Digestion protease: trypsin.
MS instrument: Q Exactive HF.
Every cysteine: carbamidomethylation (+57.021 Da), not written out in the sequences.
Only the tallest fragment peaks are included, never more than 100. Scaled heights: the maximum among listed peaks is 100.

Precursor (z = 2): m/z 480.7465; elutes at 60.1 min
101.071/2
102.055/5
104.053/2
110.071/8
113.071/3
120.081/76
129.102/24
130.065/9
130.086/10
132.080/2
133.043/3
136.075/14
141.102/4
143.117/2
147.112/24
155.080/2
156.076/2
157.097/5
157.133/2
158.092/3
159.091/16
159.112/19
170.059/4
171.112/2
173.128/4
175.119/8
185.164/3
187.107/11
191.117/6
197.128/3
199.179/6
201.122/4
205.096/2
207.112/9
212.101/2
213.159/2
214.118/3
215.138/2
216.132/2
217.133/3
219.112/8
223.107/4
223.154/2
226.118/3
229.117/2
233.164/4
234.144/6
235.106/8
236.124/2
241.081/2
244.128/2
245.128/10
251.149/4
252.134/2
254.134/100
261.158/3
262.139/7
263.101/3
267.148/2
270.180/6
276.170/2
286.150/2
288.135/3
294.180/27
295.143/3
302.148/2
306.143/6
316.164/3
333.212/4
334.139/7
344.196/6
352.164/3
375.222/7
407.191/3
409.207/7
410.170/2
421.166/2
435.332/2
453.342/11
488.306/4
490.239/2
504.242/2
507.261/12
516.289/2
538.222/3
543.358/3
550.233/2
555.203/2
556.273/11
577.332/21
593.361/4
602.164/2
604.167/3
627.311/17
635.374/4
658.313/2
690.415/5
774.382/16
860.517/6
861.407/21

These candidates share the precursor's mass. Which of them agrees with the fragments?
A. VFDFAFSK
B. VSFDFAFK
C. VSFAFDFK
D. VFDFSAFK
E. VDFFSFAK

VSFAFDFK, candidate C.

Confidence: 99%
Annotated peaks: 120.081 (F immonium) | 129.102 (y1-H2O) | 130.086 (y1-NH3) | 147.112 (y1) | 159.112 (a2) | 187.107 (b2) | 276.170 (y2-H2O) | 288.135 (SFA-H2O internal) | 294.180 (y2) | 306.143 (SFA internal) | 316.164 (b3-H2O) | 334.139 (AFD internal) | 409.207 (y3) | 410.170 (FDF internal) | 556.273 (y4) | 627.311 (y5) | 774.382 (y6) | 861.407 (y7)